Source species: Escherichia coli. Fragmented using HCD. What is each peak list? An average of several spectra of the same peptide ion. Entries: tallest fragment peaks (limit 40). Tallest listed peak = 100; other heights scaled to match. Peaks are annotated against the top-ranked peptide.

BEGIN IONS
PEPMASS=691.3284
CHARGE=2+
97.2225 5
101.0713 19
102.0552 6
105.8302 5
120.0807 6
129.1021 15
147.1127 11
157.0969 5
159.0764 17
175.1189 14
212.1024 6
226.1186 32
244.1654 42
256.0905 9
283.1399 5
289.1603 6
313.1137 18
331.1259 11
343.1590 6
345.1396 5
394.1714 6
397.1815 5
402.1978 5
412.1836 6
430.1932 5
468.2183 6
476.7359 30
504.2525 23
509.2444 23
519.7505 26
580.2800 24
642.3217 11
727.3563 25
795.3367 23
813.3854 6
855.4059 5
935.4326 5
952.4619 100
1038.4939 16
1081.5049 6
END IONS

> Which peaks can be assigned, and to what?
y1 +R 175.1189, y2 +N 289.1603, y4 +GY 509.2444, y5 +A 580.2800, y6 +F 727.3563, y7 +Q 855.4059, y8 +P 952.4619, y8++ 476.7359, y9 +E 1081.5049, b2 +VG 157.0969, b5 +GSE 430.1932, y8-NH3 935.4326, y8-NH3++ 468.2183, b4-H2O 283.1399, b5-H2O 412.1836, a2 129.1021, a5 402.1978, int PQ 226.1186, int GGSE 331.1259, imm(Q) 101.0713, imm(E) 102.0552, imm(F) 120.0807

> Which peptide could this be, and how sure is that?
VGGSEPQFAGYNR (firm)